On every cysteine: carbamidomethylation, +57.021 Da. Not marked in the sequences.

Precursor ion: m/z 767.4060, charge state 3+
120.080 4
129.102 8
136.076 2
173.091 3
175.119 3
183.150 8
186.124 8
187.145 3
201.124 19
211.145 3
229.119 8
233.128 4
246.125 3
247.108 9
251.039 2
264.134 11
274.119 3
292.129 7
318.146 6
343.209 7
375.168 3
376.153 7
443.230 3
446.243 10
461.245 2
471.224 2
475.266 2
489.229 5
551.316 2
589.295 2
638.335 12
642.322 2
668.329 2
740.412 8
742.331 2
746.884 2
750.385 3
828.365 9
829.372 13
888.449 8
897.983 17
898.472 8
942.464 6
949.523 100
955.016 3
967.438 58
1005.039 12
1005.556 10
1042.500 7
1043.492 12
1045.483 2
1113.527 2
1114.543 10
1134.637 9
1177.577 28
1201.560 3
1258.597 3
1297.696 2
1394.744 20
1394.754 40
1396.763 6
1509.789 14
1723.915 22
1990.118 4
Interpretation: QYTLATIDPYGKPTISAHPAR [0.99]
PTMs: none; Elemental formula: C104H162N28O31; Precursor mass error: +0.0 ppm; Matched intensity: 56%; Bond coverage: 11 of 20; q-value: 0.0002; Species: Trichoplusia ni; Precursor neutral mass: 2299.196 Da; Order taken from the database: Q1-Y2, T3-L4, T6-I7, G11-K12, P13-I15, S16-H18, P19-A20
Annotated peaks:
m/z 136.076: imm(Y)
m/z 173.091: internal-AT
m/z 175.119: y1+
m/z 186.124: internal-GK
m/z 201.124: internal-IS
m/z 229.119: internal-ID
m/z 264.134: a2+
m/z 274.119: b2-H2O+
m/z 292.129: b2+
m/z 318.146: internal-PYG
m/z 343.209: y3+
m/z 375.168: b3-H2O+
m/z 376.153: b3-NH3+
m/z 446.243: internal-PYGK
m/z 475.266: y9++
m/z 489.229: b4-NH3+
m/z 638.335: y6+
m/z 746.884: y14-NH3++
m/z 888.449: b8-H2O+
m/z 897.983: y17++
m/z 949.523: y9+
m/z 1005.039: y19++
m/z 1134.637: y11+
m/z 1297.696: y12+
m/z 1394.754: y13+
m/z 1509.789: y14+
m/z 1723.915: y16+

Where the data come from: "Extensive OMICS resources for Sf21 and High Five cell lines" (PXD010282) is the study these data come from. Species listed for the study: Spodoptera frugiperda and Trichoplusia ni. Protein digestion was performed with trypsin. The software merged each recognised isotope cluster into one peak at charge 1.